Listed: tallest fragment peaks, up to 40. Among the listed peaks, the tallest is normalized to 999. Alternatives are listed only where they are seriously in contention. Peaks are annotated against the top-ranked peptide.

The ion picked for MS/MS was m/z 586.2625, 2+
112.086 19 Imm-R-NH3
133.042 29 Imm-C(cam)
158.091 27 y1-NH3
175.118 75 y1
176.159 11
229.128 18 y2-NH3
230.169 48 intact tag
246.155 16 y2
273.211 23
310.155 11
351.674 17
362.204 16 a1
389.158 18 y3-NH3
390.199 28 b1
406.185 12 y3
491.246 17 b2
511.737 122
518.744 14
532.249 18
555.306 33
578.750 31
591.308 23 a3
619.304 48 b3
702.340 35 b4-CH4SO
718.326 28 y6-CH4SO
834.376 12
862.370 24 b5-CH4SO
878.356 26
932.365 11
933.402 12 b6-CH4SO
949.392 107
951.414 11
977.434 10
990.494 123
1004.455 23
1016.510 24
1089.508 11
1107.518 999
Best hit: [TMT6plex]-C[Carbamidomethyl]TQM[Oxidation]C[Carbamidomethyl]AR
Confidence in the match: highly likely
Mods: a TMT 6/10/11-plex tag on the N-terminus, carbamidomethylation on C1, oxidation on M4 and carbamidomethylation on C5 | Calculated monoisotopic mass: 1170.5147 Da | Error: -3.6 ppm | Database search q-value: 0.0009 | Neutral mass: 1170.510 Da | Stretches of unproven order: none

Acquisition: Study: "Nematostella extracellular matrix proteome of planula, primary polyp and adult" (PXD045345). Biological source: Nematostella vectensis. The study defines the extracellular matrix proteome (matrisome) of the sea anemone Nematostella vectensis and how it changes across life stages. Decellularized mesoglea from planula larvae (3 dpf), primary polyps (10 dpf) and adults was analysed in biological triplicates by TMT9plex quantitative proteomics with high pH fractionation. Sample details: material: decellularized mesoglea (extracellular matrix). The proteins were cleaved with trypsin. MS used: Q Exactive.